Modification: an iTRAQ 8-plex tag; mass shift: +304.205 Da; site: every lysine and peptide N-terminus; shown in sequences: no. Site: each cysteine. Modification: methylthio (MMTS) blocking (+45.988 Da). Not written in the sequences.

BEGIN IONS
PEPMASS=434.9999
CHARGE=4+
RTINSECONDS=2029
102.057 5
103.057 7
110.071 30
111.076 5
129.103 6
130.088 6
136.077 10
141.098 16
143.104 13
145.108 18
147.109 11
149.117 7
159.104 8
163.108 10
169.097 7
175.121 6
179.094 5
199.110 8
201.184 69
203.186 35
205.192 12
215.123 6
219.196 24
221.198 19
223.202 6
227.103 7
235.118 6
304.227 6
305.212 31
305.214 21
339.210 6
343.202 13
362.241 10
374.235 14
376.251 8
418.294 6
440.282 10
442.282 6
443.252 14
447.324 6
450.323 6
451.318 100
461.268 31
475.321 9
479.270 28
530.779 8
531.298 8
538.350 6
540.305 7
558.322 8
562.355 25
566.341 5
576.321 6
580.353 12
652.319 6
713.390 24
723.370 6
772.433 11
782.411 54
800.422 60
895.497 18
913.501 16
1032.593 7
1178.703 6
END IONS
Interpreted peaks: {"y1+": 451.318, "b5+": 800.422, "b5-H2O+": 782.411, "tag ion": 305.212, "b2-H2O+": 461.268, "H immonium": 110.071, "b2+": 479.270, "y2-H2O+": 562.355, "b4+": 713.390, "b6-H2O+": 895.497, "b6+": 913.501, "y2+": 580.353, "b3-H2O+": 558.322, "int(PE)": 227.103, "y3++": 339.210, "int(PH)": 235.118, "b3+": 576.321, "H immonium iso1": 111.076}
Peptide: SSPHSLFPEK 99%
PTMs: only the fixed ones; Chemical formula: C65[13C]14H125N19[15N]2O22; Mass error: -0.8 ppm; Share of listed intensity explained: 48%; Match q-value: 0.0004; From protein: Growth factor receptor-bound protein 7 (GRB7, Q14451); Protein's organism: Homo sapiens; Residues the ladder does not order: S1-S2

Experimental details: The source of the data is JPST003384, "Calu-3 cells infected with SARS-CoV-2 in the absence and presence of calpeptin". The material is from Homo sapiens. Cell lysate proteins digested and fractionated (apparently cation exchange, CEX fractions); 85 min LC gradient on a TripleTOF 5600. Conditions of this sample: strain: Calu-3; material: cells. The peptides come from proteins digested with trypsin. MS used: TripleTOF 5600.